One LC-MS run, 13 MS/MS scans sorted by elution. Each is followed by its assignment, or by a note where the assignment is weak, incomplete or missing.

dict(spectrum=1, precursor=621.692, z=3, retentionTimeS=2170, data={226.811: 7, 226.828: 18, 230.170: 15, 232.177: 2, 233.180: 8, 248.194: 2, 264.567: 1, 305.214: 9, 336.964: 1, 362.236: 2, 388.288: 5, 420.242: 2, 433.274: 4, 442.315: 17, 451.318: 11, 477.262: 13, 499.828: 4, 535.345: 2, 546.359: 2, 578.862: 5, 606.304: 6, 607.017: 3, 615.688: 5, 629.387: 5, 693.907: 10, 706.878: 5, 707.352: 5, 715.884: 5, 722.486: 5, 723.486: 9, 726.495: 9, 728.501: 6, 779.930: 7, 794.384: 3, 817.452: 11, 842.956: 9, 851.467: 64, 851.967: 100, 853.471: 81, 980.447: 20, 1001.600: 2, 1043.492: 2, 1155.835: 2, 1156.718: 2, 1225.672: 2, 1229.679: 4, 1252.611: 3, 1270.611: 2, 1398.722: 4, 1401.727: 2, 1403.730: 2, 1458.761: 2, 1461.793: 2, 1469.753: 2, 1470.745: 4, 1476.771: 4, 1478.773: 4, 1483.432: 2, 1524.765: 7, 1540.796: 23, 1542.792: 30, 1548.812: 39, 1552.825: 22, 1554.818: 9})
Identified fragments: 451.318 y1 +K[TMTpro], 442.315 y2++ +K[TMTpro], 499.828 y3++ +D, 535.345 y4++ +A, 1156.718 y5 +S, 578.862 y5++, 629.387 y6++ +T, 693.907 y7++ +E, 362.236 b1 +[TMTpro]-G, 477.262 b2 +D, 606.304 b3 +E, 707.352 b4 +T, 794.384 b5 +S, 980.447 b7 +AD, 706.878 b8++ +K[TMTpro], 615.688 precursor-H2O+++, 305.214 intact tag
Interpretation: [TMTpro]-GDETSADK[TMTpro]K[TMTpro] (0.99)

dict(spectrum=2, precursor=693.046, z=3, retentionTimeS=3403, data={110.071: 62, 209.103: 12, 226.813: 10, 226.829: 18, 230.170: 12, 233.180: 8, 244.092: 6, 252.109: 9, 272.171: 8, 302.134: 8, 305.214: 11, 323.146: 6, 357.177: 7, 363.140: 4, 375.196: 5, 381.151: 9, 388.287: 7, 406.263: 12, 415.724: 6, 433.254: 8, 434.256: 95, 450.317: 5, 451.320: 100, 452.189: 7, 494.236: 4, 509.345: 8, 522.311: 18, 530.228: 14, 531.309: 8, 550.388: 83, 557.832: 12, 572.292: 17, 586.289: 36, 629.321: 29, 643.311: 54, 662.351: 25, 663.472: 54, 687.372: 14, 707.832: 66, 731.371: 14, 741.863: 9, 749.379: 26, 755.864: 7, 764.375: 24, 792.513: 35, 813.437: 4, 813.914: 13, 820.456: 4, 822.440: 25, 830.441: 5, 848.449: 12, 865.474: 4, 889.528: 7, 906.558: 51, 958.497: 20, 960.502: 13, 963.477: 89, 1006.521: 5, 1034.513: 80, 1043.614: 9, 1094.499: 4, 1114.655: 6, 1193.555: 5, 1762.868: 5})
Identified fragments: 451.320 y1 +K[TMTpro], 550.388 y2 +V, 663.472 y3 +L, 792.513 y4 +E, 906.558 y5 +N, 1043.614 y6 +H, 522.311 y6++, 1114.655 y7 +A, 557.832 y7++, 822.440 y12++, 434.256 b1 +[TMTpro]-E, 531.309 b2 +P, 662.351 b3 +M, 749.379 b4 +S, 848.449 b5 +V, 963.477 b6 +D, 1034.513 b7 +A, 586.289 b8++ +H, 643.311 b9++ +N, 707.832 b10++ +E, 764.375 b11++ +L, 813.914 b12++ +V, 889.528 y5-NH3, 813.437 y12-H2O++, 731.371 b4-H2O, 830.441 b5-H2O, 755.864 b11-NH3++, 406.263 a1, 820.456 a5, 1006.521 a7, 687.372 precursor-NH3+++, 209.103 AH internal, 244.092 NE internal, 252.109 HN internal, 302.134 SVD internal, 323.146 AHN internal, 357.177 NEL internal, 363.140 HNE-H2O internal, 381.151 HNE internal, 452.189 AHNE internal, 494.236 HNEL internal, 530.228 PMSVD internal, 110.071 immonium H, 305.214 intact tag
Interpretation: [TMTpro]-EPMSVDAHNELVK[TMTpro] (0.99)

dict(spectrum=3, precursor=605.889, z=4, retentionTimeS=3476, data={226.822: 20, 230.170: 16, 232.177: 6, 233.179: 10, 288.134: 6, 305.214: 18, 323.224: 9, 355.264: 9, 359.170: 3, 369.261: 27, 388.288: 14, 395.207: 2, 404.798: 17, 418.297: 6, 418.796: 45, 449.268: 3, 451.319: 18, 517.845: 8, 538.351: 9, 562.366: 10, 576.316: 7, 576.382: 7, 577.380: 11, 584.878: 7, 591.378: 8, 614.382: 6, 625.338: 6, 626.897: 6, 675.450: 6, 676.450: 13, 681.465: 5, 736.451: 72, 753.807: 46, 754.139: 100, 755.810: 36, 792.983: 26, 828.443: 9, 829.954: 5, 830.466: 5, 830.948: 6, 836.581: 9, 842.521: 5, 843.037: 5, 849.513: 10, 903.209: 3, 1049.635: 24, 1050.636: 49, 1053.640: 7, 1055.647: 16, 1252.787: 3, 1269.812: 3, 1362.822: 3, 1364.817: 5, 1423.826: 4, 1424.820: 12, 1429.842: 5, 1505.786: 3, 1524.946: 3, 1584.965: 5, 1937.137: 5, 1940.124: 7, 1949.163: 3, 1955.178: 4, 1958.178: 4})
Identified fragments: 451.319 y1 +K[TMTpro], 538.351 y2 +S, 736.451 y4 +PT, 584.878 y5++ +K[TMTpro], 1584.965 y9, 792.983 y9++, 842.521 y10++ +V, 369.261 b1++ +[TMTpro]-K[TMTpro], 836.581 b2 +V, 418.796 b2++, 517.845 b4++ +PT, 591.378 b5++ +F, 1252.787 b6 +A, 626.897 b6++, 562.366 b7+++ +K[TMTpro], 849.513 PTFAK[TMTpro] internal, 305.214 intact tag
Interpretation: [TMTpro]-K[TMTpro]VPTFAK[TMTpro]PTSK[TMTpro] (0.99)

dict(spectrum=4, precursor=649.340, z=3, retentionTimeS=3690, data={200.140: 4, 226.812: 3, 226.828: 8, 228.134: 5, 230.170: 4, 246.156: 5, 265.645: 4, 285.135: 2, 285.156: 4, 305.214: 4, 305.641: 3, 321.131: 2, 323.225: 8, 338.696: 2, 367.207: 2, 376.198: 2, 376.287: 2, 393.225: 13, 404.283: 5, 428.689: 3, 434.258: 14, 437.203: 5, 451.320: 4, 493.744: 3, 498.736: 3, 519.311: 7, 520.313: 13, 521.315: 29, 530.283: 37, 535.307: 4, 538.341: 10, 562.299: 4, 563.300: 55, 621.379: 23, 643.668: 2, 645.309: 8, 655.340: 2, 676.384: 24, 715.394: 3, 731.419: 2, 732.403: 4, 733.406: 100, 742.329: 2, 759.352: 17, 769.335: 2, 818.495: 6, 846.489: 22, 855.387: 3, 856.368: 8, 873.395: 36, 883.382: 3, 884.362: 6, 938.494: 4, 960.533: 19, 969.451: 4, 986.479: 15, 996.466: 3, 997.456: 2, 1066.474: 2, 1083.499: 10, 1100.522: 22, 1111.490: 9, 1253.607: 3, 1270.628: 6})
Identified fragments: 246.156 y2 +AR, 393.225 y3 +F, 530.283 y4 +H, 265.645 y4++, 645.309 y5 +D, 759.352 y6 +N, 873.395 y7 +N, 437.203 y7++, 986.479 y8 +L, 493.744 y8++, 1100.522 y9 +N, 1270.628 y11 +GI, 434.258 b1 +[TMTpro]-E, 563.300 b2 +E, 676.384 b3 +I, 733.406 b4 +G, 846.489 b5 +I, 960.533 b6 +N, 376.198 y3-NH3, 742.329 y6-NH3, 855.387 y7-H2O, 856.368 y7-NH3, 428.689 y7-NH3++, 969.451 y8-NH3, 1083.499 y9-NH3, 1253.607 y11-NH3, 715.394 b4-H2O, 535.307 a2, 818.495 a5, 643.668 precursor-NH3+++, 200.140 IN-CO internal, 228.134 IN internal, 285.135 HF internal, 285.156 GIN internal, 305.214 intact tag
Interpretation: [TMTpro]-EEIGINLNNDHFAR (0.99)

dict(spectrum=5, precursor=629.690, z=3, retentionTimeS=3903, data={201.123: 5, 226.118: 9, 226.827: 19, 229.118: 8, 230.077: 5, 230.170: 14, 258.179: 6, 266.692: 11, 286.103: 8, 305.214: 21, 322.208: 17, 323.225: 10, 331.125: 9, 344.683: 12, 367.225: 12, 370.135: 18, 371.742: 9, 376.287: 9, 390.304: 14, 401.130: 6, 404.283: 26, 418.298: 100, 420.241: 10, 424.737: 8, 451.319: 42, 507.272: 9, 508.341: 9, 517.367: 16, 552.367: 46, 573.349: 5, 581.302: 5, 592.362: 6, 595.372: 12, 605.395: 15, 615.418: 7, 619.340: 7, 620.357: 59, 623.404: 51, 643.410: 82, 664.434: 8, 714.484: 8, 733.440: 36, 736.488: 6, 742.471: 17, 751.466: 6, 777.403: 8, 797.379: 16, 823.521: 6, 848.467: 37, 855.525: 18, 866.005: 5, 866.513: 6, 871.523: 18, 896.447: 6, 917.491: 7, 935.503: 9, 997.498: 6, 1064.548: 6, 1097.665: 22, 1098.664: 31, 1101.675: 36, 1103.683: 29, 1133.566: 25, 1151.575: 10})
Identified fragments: 451.319 y1 +K[TMTpro], 552.367 y2 +T, 623.404 y3 +A, 736.488 y4 +I, 823.521 y5 +S, 420.241 b1 +[TMTpro]-D, 507.272 b2 +S, 620.357 b3 +L, 733.440 b4 +I, 848.467 b5 +D, 935.503 b6 +S, 1064.548 b7 +E, 1151.575 b8 +S, 605.395 y3-H2O, 917.491 b6-H2O, 1133.566 b8-H2O, 592.362 a3, 305.214 intact tag
Interpretation: [TMTpro]-DSLIDSESIATK[TMTpro] (0.99)

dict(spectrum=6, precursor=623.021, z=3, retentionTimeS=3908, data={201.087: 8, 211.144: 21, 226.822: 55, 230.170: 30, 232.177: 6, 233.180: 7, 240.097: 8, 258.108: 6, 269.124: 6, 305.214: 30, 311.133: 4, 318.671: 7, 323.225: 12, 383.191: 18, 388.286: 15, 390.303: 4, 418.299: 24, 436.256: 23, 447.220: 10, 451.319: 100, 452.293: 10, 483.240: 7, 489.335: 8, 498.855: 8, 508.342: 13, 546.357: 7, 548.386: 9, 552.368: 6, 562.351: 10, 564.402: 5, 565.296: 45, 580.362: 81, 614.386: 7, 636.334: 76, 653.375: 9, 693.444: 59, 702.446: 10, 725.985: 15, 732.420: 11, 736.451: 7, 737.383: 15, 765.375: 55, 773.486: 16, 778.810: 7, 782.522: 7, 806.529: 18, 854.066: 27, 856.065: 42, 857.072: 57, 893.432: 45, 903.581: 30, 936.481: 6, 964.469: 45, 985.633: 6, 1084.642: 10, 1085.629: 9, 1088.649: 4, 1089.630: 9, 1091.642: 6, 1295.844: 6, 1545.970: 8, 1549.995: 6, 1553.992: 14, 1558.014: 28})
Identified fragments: 451.319 y1 +K[TMTpro], 580.362 y2 +E, 693.444 y3 +I, 806.529 y4 +L, 903.581 y5 +P, 452.293 y5++, 436.256 b1 +[TMTpro]-M, 565.296 b2 +E, 636.334 b3 +A, 765.375 b4 +E, 893.432 b5 +Q, 964.469 b6 +A, 562.351 y2-H2O, 737.383 a4, 936.481 a6, 201.087 EA internal, 211.144 PL internal, 240.097 EQ-H2O internal, 258.108 EQ internal, 305.214 intact tag
Interpretation: [TMTpro]-MEAEQAPLIEK[TMTpro] (0.99)

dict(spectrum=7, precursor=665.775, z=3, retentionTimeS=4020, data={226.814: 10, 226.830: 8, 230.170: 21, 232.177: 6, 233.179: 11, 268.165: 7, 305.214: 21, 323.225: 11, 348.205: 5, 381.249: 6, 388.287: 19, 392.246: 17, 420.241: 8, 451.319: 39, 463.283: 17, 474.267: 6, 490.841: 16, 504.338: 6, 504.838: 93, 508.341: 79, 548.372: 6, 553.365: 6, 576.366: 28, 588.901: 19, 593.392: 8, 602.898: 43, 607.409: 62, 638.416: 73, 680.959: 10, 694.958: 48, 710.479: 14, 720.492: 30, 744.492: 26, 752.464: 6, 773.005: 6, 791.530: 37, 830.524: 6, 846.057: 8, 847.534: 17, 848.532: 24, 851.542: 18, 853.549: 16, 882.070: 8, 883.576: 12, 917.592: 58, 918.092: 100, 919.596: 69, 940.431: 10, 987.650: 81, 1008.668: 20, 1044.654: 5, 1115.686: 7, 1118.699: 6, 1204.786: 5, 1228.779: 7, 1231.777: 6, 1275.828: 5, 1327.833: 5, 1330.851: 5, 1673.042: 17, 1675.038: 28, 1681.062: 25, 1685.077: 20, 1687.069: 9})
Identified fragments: 451.319 y1 +K[TMTpro], 508.341 y2 +G, 607.409 y3 +V, 720.492 y4 +I, 791.530 y5 +A, 987.650 y7 +PV, 710.479 y8++ +K[TMTpro], 392.246 b1 +[TMTpro]-S, 463.283 b2 +A, 576.366 b3 +L, 1008.668 b4 +K[TMTpro], 504.838 b4++, 553.365 b5++ +P, 1204.786 b6 +V, 602.898 b6++, 1275.828 b7 +A, 638.416 b7++, 694.958 b8++ +I, 744.492 b9++ +V, 773.005 b10++ +G, 548.372 a3, 268.165 PVA internal, 381.249 PVAI internal, 305.214 intact tag
Interpretation: [TMTpro]-SALK[TMTpro]PVAIVGK[TMTpro] (0.99)

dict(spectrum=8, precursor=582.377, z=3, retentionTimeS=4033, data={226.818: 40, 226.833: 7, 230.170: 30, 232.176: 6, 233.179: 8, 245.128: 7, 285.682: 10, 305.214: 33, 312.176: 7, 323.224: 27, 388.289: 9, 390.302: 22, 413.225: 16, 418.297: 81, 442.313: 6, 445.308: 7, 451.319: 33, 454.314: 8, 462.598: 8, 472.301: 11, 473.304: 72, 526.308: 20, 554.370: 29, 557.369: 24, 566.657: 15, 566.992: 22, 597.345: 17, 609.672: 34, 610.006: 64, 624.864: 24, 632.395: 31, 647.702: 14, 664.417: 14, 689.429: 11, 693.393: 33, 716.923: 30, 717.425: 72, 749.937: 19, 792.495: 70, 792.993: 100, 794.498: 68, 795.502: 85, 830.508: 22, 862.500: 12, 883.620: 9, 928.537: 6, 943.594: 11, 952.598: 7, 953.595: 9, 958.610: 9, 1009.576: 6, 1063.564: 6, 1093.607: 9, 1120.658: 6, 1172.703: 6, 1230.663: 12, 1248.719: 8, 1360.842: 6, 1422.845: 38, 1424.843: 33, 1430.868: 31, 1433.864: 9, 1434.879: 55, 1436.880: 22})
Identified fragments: 451.319 y1 +K[TMTpro], 883.620 y2 +K[TMTpro], 442.313 y2++, 557.369 y4++ +MV, 664.417 y6++ +VD, 418.297 b1 +[TMTpro]-L, 632.395 b3 +VD, 862.500 b5 +MV, 390.302 a1, 305.214 intact tag
Interpretation: [TMTpro]-LVDMVK[TMTpro]K[TMTpro] (0.75)

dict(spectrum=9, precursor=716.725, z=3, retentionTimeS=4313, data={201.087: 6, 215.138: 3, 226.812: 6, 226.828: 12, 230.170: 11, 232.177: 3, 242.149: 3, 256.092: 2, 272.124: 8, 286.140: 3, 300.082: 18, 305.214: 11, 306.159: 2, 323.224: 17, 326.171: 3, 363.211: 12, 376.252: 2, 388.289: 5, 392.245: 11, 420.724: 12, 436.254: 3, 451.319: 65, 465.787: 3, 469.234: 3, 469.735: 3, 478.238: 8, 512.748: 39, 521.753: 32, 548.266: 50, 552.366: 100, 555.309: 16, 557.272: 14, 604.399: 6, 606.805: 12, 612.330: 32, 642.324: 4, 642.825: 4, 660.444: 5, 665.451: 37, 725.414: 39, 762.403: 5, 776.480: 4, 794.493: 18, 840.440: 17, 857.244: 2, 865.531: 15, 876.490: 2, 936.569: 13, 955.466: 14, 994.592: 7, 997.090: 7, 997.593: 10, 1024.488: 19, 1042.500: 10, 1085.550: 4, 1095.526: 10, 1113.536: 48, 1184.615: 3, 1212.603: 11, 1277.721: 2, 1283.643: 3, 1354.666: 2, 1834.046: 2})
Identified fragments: 451.319 y1 +K[TMTpro], 552.366 y2 +T, 665.451 y3 +I, 794.493 y4 +E, 865.531 y5 +A, 936.569 y6 +A, 392.245 b1 +[TMTpro]-S, 555.309 b2 +Y, 612.330 b3 +G, 725.414 b4 +L, 840.440 b5 +D, 955.466 b6 +D, 1042.500 b7 +S, 1113.536 b8 +A, 1212.603 b9 +V, 1283.643 b10 +A, 1354.666 b11 +A, 776.480 y4-H2O, 1024.488 b7-H2O, 1095.526 b8-H2O, 1184.615 a9, 201.087 AE internal, 215.138 IT internal, 242.149 AVA internal, 272.124 AAE internal, 286.140 GLD internal, 305.214 intact tag
Interpretation: [TMTpro]-SYGLDDSAVAAEITK[TMTpro] (0.99)

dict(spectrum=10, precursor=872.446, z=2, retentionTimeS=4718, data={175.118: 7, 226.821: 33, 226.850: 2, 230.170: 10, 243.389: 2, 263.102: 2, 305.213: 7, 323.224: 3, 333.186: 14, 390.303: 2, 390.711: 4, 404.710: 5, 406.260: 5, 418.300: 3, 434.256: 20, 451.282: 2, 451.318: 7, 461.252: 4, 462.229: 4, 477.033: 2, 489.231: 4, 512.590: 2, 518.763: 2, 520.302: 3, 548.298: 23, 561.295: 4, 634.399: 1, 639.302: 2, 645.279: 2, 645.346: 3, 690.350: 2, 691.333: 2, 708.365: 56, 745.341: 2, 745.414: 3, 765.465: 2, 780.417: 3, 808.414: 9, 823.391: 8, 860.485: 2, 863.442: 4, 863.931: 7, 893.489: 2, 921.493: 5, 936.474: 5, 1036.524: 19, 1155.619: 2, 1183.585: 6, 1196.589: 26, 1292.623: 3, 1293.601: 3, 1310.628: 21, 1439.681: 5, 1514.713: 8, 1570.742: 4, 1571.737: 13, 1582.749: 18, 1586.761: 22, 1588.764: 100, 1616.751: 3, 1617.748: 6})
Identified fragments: 175.118 y1 +R, 333.186 y3 +SA, 462.229 y4 +E, 561.295 y5 +V, 708.365 y6 +F, 823.391 y7 +D, 936.474 y8 +L, 1196.589 y10 +PY, 1310.628 y11 +N, 434.256 b1 +[TMTpro]-E, 548.298 b2 +N, 645.346 b3 +P, 808.414 b4 +Y, 921.493 b5 +L, 1036.524 b6 +D, 1183.585 b7 +F, 690.350 y6-H2O, 691.333 y6-NH3, 1292.623 y11-H2O, 1293.601 y11-NH3, 406.260 a1, 520.302 a2, 780.417 a4, 863.442 precursor-H2O++, 863.931 precursor-NH3++, 263.102 DF internal, 489.231 PYLD internal, 305.213 intact tag
Interpretation: [TMTpro]-ENPYLDFVESAR (0.99)

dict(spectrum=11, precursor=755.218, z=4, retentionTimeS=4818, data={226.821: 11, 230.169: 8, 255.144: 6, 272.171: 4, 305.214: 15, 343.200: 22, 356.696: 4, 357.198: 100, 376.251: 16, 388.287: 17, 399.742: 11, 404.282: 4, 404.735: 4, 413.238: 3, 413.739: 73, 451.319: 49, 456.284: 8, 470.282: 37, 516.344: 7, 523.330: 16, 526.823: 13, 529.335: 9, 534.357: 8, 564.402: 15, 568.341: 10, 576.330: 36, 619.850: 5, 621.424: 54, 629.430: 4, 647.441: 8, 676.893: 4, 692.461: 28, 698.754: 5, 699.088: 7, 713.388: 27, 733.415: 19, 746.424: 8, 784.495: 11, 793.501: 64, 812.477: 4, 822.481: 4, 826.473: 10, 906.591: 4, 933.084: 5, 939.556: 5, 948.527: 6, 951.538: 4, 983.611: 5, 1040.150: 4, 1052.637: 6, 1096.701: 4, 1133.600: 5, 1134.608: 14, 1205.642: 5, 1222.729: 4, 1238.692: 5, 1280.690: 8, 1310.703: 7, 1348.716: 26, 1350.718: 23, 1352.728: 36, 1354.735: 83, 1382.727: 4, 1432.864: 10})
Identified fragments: 451.319 y1 +K[TMTpro], 564.402 y2 +L, 621.424 y3 +G, 692.461 y4 +A, 793.501 y5 +T, 906.591 y6 +L, 1222.729 y10, 1432.864 y12 +PL, 933.084 y13++ +K[TMTpro], 983.611 y14++ +T, 1040.150 y15++ +L, 1096.701 y16++ +I, 404.282 b1 +[TMTpro]-V, 576.330 b3 +GD, 713.388 b4 +H, 357.198 b4++, 826.473 b5 +L, 413.739 b5++, 939.556 b6 +I, 470.282 b6++, 1052.637 b7 +L, 526.823 b7++, 529.335 b9+++ +TK[TMTpro], 404.735 b5-H2O++, 568.341 b8-H2O++, 784.495 b9-H2O++, 516.344 TK[TMTpro]-H2O internal, 534.357 TK[TMTpro] internal, 629.430 LTK[TMTpro]-H2O internal, 647.441 LTK[TMTpro] internal, 305.214 intact tag
Interpretation: [TMTpro]-VGDHLILTK[TMTpro]PLGTGTLTAGLK[TMTpro] (0.99)

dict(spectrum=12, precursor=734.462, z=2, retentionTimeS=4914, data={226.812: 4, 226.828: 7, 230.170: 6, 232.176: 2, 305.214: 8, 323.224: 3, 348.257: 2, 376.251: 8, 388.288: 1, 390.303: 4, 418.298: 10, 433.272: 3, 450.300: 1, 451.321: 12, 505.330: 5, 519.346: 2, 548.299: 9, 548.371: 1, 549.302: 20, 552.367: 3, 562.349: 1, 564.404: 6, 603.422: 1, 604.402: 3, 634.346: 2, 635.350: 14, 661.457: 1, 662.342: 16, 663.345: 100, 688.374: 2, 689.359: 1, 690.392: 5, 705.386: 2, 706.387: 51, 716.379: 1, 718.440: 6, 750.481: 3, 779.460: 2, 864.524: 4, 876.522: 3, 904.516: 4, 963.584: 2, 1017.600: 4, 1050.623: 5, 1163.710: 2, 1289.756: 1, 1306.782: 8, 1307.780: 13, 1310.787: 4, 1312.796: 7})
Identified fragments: 451.321 y1 +K[TMTpro], 564.404 y2 +L, 750.481 y3 +W, 864.524 y4 +N, 963.584 y5 +V, 1050.623 y6 +S, 418.298 b1 +[TMTpro]-I, 505.330 b2 +S, 604.402 b3 +V, 718.440 b4 +N, 904.516 b5 +W, 1017.600 b6 +L, 390.303 a1, 876.522 a5, 305.214 intact tag
Interpretation: [TMTpro]-ISVNWLK[TMTpro] (0.99)

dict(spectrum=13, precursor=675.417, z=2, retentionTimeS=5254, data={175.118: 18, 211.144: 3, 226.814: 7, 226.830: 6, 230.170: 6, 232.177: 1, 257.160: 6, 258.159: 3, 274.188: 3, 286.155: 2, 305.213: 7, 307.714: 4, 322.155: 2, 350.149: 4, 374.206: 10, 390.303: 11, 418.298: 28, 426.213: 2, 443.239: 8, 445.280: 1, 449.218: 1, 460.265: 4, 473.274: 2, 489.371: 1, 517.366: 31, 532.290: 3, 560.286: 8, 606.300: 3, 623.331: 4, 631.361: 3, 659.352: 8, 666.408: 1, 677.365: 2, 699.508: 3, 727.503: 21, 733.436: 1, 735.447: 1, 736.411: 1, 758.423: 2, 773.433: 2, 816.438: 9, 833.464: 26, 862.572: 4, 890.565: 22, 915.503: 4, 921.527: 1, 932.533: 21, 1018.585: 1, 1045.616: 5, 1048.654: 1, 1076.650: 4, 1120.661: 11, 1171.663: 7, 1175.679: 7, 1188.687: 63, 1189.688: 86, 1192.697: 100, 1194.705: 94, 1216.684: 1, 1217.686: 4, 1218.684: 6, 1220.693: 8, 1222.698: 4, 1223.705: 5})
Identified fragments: 175.118 y1 +R, 274.188 y2 +V, 460.265 y3 +W, 623.331 y4 +Y, 736.411 y5 +L, 833.464 y6 +P, 932.533 y7 +V, 418.298 b1 +[TMTpro]-I, 517.366 b2 +V, 727.503 b4 +PL, 890.565 b5 +Y, 1076.650 b6 +W, 257.160 y2-NH3, 443.239 y3-NH3, 606.300 y4-NH3, 816.438 y6-NH3, 915.503 y7-NH3, 390.303 a1, 489.371 a2, 699.508 a4, 862.572 a5, 1048.654 a6, 666.408 precursor-H2O++, 374.206 PLY internal, 449.218 YWV internal, 473.274 VPLY internal, 560.286 PLYW internal, 659.352 PLYWV internal, 305.213 intact tag
Interpretation: [TMTpro]-IVPLYWVR (0.99)

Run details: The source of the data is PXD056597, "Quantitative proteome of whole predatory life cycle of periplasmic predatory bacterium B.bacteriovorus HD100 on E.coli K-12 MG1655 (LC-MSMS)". Taxon: Bdellovibrio bacteriovorus HD100. Digested with trypsin. The experiment used Orbitrap Fusion Lumos as its mass spectrometer.